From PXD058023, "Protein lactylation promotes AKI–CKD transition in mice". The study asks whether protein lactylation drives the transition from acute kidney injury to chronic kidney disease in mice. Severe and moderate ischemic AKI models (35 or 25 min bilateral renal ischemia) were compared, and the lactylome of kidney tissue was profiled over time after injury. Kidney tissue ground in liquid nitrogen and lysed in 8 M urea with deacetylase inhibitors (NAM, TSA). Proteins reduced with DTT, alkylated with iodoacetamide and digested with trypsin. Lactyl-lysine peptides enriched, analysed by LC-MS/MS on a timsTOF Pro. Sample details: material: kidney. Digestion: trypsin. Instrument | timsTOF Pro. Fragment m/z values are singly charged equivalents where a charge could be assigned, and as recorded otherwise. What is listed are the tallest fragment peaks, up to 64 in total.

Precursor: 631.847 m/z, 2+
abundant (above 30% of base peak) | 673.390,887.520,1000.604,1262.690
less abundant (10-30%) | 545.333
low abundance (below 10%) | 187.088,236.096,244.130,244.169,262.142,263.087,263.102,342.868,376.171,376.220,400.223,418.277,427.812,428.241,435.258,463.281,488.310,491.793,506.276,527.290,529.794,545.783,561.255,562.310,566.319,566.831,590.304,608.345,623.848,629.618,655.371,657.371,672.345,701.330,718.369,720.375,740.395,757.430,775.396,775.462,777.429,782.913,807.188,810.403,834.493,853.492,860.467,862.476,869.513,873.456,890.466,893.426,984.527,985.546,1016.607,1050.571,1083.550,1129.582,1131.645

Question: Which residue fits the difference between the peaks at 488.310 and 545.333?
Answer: The match is glycine (G): gap 57.023, residue mass 57.021.

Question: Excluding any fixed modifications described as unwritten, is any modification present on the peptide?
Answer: Yes. Present: hydroxyisobutyrylation on K4.

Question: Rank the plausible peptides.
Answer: MMIK(hib)QGLLDK, probability 0.90

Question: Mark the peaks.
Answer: {"262.142": "y2", "488.310": "y4", "545.333": "y5", "673.390": "y6", "887.520": "y7", "1000.604": "y8", "1131.645": "y9", "566.319": "y9++", "263.087": "b2", "376.171": "b3", "590.304": "b4", "718.369": "b5", "775.396": "b6", "244.130": "y2-H2O", "655.371": "y6-H2O", "869.513": "y7-H2O", "435.258": "y7-H2O++", "491.793": "y8-H2O++", "701.330": "b5-NH3", "984.527": "b8-NH3", "562.310": "a4", "1262.690": "parent", "400.223": "internal K(hib)QG"}

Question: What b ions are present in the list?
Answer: b2, b3, b4, b5 and b6.